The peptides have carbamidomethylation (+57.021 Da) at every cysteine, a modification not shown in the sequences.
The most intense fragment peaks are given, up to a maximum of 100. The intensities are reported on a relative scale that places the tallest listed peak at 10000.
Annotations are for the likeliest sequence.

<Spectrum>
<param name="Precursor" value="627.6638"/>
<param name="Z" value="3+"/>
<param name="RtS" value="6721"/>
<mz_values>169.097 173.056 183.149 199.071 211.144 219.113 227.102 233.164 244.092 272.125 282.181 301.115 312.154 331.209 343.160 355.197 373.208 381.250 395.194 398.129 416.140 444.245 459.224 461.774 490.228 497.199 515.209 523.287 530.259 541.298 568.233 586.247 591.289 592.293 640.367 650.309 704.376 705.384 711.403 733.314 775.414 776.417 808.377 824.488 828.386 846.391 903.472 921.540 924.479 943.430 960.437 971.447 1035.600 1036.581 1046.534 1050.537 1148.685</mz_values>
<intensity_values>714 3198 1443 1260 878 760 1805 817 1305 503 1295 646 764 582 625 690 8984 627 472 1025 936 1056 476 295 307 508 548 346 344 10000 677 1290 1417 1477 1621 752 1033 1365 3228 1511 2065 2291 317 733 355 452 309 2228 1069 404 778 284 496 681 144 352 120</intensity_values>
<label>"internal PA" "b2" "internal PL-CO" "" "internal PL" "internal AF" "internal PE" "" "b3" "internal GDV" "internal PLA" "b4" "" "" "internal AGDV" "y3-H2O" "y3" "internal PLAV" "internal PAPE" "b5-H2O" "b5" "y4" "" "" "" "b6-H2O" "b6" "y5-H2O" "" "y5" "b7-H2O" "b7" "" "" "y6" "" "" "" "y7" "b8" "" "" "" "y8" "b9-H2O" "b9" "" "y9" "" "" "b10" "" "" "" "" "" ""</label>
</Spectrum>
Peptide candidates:
1. DGAGDVAFINPLAVPAPEK - 99%
PTMs: none
Formula: C85H133N21O27
Theoretical neutral mass: 1879.9680 Da
Precursor error: +0.8 ppm
Explained intensity: 73%
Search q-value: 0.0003
Measured neutral mass: 1879.970 Da
Order not shown by the fragments: D1-G2, P17-K19
Another precursor seems to contribute: ESLFAIMEVGR [z=2] - y3 331.209, y5 591.289, y6 704.376, y7 775.414

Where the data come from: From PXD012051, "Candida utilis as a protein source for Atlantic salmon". In terms of species, the sample is from Salmo salar. Atlantic salmon were fed a fishmeal control diet or diets with soybean meal and/or Candida utilis yeast to study distal intestine responses and plasma proteome changes. Plasma from four fish per diet (fishmeal, soybean meal, soybean meal plus 200 g/kg C. utilis, fishmeal plus 200 g/kg C. utilis) was sampled after 30 days of feeding and analysed by label-free proteomics. Conditions of this sample: material: blood plasma. Proteins were proteolysed with trypsin. Measured on Q Exactive.